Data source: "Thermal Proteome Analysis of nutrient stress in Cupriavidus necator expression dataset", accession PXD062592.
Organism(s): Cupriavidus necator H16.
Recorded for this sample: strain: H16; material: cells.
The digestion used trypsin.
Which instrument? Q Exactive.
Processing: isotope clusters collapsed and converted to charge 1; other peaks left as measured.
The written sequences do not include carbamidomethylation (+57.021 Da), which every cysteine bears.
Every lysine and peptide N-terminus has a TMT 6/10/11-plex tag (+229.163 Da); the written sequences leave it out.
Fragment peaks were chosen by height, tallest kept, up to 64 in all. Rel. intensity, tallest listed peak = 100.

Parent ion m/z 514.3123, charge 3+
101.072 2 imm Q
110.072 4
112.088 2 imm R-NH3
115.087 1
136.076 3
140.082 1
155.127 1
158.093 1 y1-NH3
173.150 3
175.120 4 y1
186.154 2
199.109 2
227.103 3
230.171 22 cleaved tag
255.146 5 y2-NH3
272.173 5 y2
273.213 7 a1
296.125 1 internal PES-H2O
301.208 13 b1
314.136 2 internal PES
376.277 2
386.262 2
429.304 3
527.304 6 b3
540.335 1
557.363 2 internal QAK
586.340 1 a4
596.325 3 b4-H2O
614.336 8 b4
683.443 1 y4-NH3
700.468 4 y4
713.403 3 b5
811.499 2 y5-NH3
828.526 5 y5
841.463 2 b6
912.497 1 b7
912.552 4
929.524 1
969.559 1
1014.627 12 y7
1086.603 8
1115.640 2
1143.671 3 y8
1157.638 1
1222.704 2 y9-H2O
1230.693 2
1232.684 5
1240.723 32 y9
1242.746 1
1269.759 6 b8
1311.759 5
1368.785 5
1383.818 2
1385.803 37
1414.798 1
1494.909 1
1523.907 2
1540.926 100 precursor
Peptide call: APESVQAKPR (99%)
PTMs: only the fixed ones | Formula: C62[13C]8H119N17[15N]2O19 | Calculated mass: 1539.9139 Da | Intensity explained: 71% | Bond coverage: 9 of 9 | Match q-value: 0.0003 | Observed mass: 1539.915 Da | Peptide ends: one end was not made by the enzyme